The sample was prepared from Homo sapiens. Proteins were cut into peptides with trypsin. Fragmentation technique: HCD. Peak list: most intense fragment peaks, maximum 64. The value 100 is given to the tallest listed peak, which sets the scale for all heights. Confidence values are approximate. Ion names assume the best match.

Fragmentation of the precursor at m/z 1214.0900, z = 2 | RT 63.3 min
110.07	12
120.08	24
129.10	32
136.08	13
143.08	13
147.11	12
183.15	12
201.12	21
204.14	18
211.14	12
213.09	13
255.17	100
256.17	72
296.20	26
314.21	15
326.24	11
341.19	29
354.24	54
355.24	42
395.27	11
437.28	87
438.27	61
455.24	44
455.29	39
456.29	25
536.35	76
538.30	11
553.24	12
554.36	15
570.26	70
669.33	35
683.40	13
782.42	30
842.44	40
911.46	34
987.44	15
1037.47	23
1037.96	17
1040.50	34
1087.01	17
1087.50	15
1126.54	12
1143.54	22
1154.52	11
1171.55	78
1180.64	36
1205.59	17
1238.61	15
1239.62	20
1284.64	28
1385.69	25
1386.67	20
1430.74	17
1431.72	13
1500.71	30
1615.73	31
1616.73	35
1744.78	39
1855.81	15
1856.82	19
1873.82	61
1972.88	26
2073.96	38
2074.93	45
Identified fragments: {"147.11": "y1", "204.14": "y2", "341.19": "y3", "455.24": "y4", "570.26": "y5", "669.33": "y6", "782.42": "y7", "911.46": "y8", "1040.50": "y9", "1171.55": "y10", "1284.64": "y11", "1385.69": "y12", "1500.71": "y13", "1615.73": "y14", "1744.78": "y15", "1873.82": "y16", "1972.88": "y17", "1037.47": "y18²⁺", "1087.01": "y19²⁺", "255.17": "b2", "354.24": "b3", "455.29": "b4", "554.36": "b5", "683.40": "b6", "1143.54": "b10", "129.10": "y1-H2O", "553.24": "y5-NH3", "1154.52": "y10-NH3", "1855.81": "y16-H2O", "437.28": "b4-H2O", "536.35": "b5-H2O", "1238.61": "b11-H2O", "326.24": "a3", "201.12": "internal-VT", "296.20": "internal-LVT-H2O", "314.21": "internal-LVT", "110.07": "imm(H)", "1239.62": "b11-H2O M+1", "1616.73": "y14 M+1", "1856.82": "y16-H2O M+1"}
Possible sequences:
  (+42.01)-VLVTVEEDDTIMEELVDNHGK (99%)
Precursor error: +5.4 ppm
Protein: N-acetylneuraminate-9-phosphate synthase (NANS, Q9NR45)
Species: Homo sapiens
Residues whose order the peaks leave open: V1-L2